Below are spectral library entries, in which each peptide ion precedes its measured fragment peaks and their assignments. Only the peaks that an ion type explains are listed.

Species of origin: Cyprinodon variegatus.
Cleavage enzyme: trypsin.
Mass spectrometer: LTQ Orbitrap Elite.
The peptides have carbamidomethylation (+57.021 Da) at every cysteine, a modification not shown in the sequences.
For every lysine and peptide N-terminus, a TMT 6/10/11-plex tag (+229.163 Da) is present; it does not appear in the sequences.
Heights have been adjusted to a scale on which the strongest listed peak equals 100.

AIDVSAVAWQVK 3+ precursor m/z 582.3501
101.071 5 imm(Q)
159.092 55 imm(W)
230.170 37 whole tag
258.124 8 int AW
273.213 8 a(1)
301.208 15 b(1)
376.276 61 y(1)
386.298 5 a(2)
414.293 12 b(2)
475.344 71 y(2)
529.318 91 b(3)
586.376 26 y(3)-NH3
603.403 47 y(3)
628.387 43 b(4)
687.425 10 a(5)
697.407 53 b(5)-H2O
715.419 94 b(5)
758.459 15 a(6)
768.445 19 b(6)-H2O
786.456 100 b(6)
789.481 16 y(4)
857.524 5 a(7)
860.517 8 y(5)
885.523 31 b(7)
956.565 16 b(8)
ID confidence: 99%

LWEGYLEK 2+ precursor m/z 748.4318
136.076 3 imm(Y)
159.092 7 imm(W)
230.170 100 whole tag
315.259 25 a(1)
334.176 2 int GYL
343.254 35 b(1)
350.134 2 int EGY
373.151 3 int WEG
376.275 22 y(1)
501.339 5 a(2)
505.318 10 y(2)
529.334 11 b(2)
618.402 8 y(3)
630.378 4 a(3)
658.375 13 b(3)
715.397 10 b(4)
781.462 3 y(4)
838.487 15 y(5)
850.466 11 a(5)
878.462 12 b(5)
963.548 2 a(6)
967.533 10 y(6)
991.536 5 b(6)
1120.583 3 b(7)
1136.582 2 y(7)-NH3
1153.610 7 y(7)
1495.847 10 prec
ID confidence: 99%